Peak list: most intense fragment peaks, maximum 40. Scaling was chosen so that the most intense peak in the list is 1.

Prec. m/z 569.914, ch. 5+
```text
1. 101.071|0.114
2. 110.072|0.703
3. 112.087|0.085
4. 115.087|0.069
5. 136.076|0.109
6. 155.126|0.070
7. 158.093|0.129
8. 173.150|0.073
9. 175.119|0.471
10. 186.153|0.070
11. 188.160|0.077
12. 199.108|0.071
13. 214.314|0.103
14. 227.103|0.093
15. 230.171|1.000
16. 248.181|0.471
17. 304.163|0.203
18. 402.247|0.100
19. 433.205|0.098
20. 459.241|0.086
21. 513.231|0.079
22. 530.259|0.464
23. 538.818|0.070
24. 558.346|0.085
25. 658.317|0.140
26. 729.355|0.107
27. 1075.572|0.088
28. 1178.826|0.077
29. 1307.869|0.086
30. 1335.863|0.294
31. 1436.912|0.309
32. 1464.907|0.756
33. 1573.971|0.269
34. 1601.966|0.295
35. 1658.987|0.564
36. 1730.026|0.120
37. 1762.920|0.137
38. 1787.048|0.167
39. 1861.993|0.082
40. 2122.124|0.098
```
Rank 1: [+229.1629]-K[+229.1629]K[+229.1629]YVEEHGAGSSGVAGAPEER 99%
Modified residues: a TMT 6/10/11-plex tag on the N-terminus, a TMT 6/10/11-plex tag on K1 and a TMT 6/10/11-plex tag on K2
Molecular formula: C115[13C]12H204N31[15N]3O39
Monoisotopic mass: 2844.5339 Da
Matched intensity: 78%
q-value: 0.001
From protein: Protein capicua homolog (CIC, Q96RK0)
Location: 120-140
Organism: Homo sapiens
Residues whose order the peaks leave open: K1-E5, S11-V14, G16-A17
Fragment annotation: 175.119 is y1 | 304.163 is y2 | 433.205 is y3 | 530.259 is y4 | 658.317 is y6 | 729.355 is y7 | 1335.863 is b5 | 1464.907 is b6 | 1601.966 is b7 | 1658.987 is b8 | 1730.026 is b9 | 1787.048 is b10 | 158.093 is y1-NH3 | 513.231 is y4-NH3 | 1307.869 is a5 | 1436.912 is a6 | 1573.971 is a7 | 199.108 is int PE-CO | 227.103 is int PE | 110.072 is Imm-H | 112.087 is Imm-R-NH3 | 136.076 is Imm-Y | 230.171 is cleaved tag

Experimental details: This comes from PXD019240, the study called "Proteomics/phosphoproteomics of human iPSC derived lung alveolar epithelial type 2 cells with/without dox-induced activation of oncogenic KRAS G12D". Sample origin: Homo sapiens. Sample details: strain: iPSC line with NKX2-1 GFP and SFTPC tdTomato reporters; material: iPSC-derived alveolar epithelial type 2 cells; genotype: doxycycline-inducible KRAS G12D in AAVS1; extract: whole proteome; tmt mix: doxycycline vs vehicle. Protease for the digest: trypsin. Instrument of acquisition: Q Exactive HF-X. Peaks come from MaxQuant's processed lists, in which most multiply charged fragments are given as 1+.